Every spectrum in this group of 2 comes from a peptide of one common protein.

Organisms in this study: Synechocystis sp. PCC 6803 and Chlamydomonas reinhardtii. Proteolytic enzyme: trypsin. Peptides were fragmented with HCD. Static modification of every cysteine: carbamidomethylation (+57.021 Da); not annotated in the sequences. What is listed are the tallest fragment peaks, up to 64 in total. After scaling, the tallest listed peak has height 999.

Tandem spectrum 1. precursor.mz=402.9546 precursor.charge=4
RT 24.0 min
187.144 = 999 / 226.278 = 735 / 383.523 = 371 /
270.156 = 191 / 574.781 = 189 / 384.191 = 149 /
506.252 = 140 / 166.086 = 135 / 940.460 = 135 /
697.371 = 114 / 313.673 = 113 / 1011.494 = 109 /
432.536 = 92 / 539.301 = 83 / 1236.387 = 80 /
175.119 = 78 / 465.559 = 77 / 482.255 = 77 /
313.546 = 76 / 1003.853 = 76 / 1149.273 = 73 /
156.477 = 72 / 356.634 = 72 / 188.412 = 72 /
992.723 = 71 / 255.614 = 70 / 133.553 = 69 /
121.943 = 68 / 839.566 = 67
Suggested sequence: TIVM(ox)HANEASHVQR
ID confidence: 99%
Fragment assignments: y1+ (175.119), a2+ (187.144), y4++ (270.156), y5++ (313.673), y10+++ (383.523), y11+++ (432.536), y12+++ (465.559), y9++ (506.252), y4+ (539.301), y10++ (574.781), y6+ (697.371), y8+ (940.460), y9+ (1011.494)

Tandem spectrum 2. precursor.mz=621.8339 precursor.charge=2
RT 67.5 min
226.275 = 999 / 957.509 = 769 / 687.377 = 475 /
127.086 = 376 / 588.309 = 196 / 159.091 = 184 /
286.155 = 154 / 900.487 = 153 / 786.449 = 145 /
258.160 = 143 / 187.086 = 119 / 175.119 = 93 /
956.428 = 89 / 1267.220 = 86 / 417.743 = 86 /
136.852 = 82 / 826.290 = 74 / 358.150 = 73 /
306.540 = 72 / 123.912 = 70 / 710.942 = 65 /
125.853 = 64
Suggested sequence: VWGNVVANVER
ID confidence: 99%
Fragment assignments: immonium W (159.091), y1+ (175.119), a2+ (258.160), b2+ (286.155), internal WGN (358.150), y5+ (588.309), y6+ (687.377), y7+ (786.449), y8+ (900.487), y9+ (957.509)

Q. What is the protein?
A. Eukaryotic translation initiation factor 3 subunit C (CHLRE_04g217550v5, A0A2K3DTD5, Chlamydomonas reinhardtii).

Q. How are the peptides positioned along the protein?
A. VWGNVVANVER (357-367), TIVMHANEASHVQR (786-799).

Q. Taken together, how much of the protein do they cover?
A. 25 of 1198 residues, which is 2%.